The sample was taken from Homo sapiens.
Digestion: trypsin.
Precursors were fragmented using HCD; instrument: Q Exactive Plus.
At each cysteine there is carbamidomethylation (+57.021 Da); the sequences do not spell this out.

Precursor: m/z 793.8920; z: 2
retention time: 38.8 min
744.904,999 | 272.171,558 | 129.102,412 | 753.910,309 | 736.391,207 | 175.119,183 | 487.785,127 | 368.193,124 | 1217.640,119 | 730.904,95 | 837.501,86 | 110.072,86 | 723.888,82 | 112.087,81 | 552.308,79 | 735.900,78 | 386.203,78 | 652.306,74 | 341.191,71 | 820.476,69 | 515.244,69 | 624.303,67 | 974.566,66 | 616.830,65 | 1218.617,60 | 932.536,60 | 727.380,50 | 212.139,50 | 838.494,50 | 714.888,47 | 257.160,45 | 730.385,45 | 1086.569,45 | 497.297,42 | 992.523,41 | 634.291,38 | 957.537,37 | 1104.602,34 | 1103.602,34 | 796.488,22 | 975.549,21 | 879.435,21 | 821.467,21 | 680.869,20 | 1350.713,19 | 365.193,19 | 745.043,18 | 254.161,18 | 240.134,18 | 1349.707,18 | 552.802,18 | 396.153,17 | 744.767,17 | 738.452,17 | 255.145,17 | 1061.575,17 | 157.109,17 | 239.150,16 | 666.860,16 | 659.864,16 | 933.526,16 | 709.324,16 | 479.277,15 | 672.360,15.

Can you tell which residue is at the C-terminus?
That is arginine (R).

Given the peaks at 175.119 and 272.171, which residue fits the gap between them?
The interval measures 97.052 and matches proline (P), residue mass 97.053.

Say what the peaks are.
* 110.072 = immonium H
* 112.087 = immonium R-NH3
* 157.109 = y_1-H2O
* 175.119 = y_1
* 239.150 = b_3-H2O
* 240.134 = b_3-NH3
* 254.161 = y_2-H2O
* 255.145 = y_2-NH3
* 257.160 = b_3
* 272.171 = y_2
* 341.191 = y_3-H3PO4
* 365.193 = int HGGL
* 368.193 = b_4-H2O
* 386.203 = b_4
* 396.153 = int EEH
* 487.785 = y_9-H3PO4++
* 497.297 = y_4-H3PO4
* 515.244 = b_5
* 552.308 = y_10-H3PO4++
* 616.830 = y_11-H3PO4++
* 634.291 = b_6-H2O
* 652.306 = b_6
* 680.869 = y_12-H3PO4++
* 709.324 = b_7
* 744.904 = precursor-H3PO4++
* 837.501 = y_8-H3PO4
* 879.435 = b_9
* 974.566 = y_9-H3PO4
* 992.523 = b_10
* 1103.602 = y_10-H3PO4
* 1104.602 = y_10-H3PO4 iso1
* 1217.640 = b_12-H3PO4

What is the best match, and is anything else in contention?
GAKEEHGGLIRS[Phospho]PR - 99%

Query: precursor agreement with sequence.
Compared with the calculated m/z (793.8936), the error amounts to -2.0 ppm.

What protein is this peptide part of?
Splicing factor U2AF 65 kDa subunit (U2AF2, P26368), residues 68 to 81.

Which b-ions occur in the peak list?
b3, b4, b5, b6, b7, b9 and b10.

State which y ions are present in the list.
y1 and y2.